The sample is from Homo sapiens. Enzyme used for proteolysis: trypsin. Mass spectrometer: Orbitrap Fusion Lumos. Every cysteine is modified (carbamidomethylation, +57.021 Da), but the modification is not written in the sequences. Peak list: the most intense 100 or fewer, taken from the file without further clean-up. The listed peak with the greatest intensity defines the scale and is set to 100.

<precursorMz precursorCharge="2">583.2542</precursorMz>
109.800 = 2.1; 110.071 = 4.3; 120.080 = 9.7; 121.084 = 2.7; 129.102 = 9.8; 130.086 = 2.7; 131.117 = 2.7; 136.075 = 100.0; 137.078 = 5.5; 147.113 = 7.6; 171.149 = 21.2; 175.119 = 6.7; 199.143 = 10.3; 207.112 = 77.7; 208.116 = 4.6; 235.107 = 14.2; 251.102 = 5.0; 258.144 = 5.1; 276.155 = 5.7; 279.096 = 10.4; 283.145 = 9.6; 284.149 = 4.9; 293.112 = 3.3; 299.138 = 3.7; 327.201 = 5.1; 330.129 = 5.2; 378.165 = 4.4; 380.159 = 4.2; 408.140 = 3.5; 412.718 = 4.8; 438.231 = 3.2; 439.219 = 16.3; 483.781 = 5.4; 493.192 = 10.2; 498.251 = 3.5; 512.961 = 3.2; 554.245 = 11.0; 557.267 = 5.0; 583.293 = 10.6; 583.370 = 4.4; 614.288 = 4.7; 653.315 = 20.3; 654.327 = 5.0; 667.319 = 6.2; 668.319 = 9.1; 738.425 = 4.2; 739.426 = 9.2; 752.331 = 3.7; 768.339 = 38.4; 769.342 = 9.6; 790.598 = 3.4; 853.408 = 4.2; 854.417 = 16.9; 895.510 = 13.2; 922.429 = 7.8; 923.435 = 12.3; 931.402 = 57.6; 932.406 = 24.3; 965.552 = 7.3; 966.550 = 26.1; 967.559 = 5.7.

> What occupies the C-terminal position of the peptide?
It is lysine (K).

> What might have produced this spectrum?
AYYDVDYEK
ID confidence: 99%

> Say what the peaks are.
  129.102 y1-18
  130.086 y1-17
  136.075 imm(Y)
  137.078 imm(Y) M+1
  147.113 y1
  207.112 a2
  208.116 a2 M+1
  235.107 b2
  251.102 int. YD-28
  258.144 y2-18
  276.155 y2
  279.096 int. YD
  293.112 int. YE
  330.129 int. DVD
  378.165 int. YDV
  380.159 b3-18
  408.140 int. DYE
  439.219 y3
  493.192 int. YDVD
  554.245 y4
  653.315 y5
  768.339 y6
  769.342 y6 M+1
  931.402 y7
  932.406 y7 M+1